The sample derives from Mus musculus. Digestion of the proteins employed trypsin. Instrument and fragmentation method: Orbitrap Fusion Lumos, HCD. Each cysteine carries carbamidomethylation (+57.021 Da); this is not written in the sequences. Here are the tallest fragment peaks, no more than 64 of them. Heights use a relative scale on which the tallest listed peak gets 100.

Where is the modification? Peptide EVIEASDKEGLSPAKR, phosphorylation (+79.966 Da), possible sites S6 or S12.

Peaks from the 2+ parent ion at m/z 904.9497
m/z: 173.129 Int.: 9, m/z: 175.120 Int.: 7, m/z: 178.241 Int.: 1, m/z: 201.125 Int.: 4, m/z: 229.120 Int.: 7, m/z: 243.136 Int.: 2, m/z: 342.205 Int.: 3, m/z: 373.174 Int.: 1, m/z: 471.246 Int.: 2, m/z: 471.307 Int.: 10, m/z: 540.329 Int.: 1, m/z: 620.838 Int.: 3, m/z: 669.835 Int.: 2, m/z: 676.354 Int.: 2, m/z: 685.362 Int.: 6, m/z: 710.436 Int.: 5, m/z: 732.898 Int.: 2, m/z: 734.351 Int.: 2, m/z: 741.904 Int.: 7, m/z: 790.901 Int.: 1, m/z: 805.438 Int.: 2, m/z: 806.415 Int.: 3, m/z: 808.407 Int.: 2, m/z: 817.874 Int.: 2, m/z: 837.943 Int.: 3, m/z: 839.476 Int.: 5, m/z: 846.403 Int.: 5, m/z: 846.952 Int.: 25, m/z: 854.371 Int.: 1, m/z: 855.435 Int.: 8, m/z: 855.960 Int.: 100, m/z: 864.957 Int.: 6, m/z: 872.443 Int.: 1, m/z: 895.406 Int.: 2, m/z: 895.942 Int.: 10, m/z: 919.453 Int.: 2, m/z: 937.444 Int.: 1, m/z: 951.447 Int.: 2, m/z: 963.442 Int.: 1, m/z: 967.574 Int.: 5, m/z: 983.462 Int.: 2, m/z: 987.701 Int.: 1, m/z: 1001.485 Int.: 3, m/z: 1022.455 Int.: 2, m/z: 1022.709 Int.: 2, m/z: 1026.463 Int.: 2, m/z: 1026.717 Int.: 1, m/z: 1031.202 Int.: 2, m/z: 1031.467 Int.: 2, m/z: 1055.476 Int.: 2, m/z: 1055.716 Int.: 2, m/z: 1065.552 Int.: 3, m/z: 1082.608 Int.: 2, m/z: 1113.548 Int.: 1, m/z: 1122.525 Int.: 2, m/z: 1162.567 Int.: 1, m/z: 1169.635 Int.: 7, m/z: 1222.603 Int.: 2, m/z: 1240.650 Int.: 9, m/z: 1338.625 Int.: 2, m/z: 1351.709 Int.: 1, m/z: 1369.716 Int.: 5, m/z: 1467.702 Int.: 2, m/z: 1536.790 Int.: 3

The site is S12, that is, EVIEASDKEGLS(+79.97)PAKR. Judged by y7 at 808.407, b9 at 1001.485 and y9 at 1065.552, the fit is to S12 and not to S6.

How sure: secure
Peaks accounted for: p-H3PO4++ (855.96); y4 (471.31); p-H2O++ (895.94); y12-H3PO4 (1240.65); y14-H3PO4++ (741.90); y1 (175.12); y11-H3PO4 (1169.64); b2 (229.12); y13-H3PO4++ (685.36); y13-H3PO4 (1369.72); y7-H3PO4 (710.44); y8-H3PO4 (839.48); y9-H3PO4 (967.57); a2 (201.13); y12-H3PO4++ (620.84); y9 (1065.55); b15-H3PO4 (1536.79); b9 (1001.49); b3 (342.21); y13++ (734.35); y12 (1338.63); b9-H2O (983.46); y13 (1467.70); y10-H3PO4 (1082.61); y7 (808.41); y8-H2O (919.45); b4 (471.25); y12++ (669.84); internal IE (243.14); b8 (872.44); y10-H2O (1162.57); y14++ (790.90); internal DKE (373.17); y8 (937.44); y5-H3PO4 (540.33)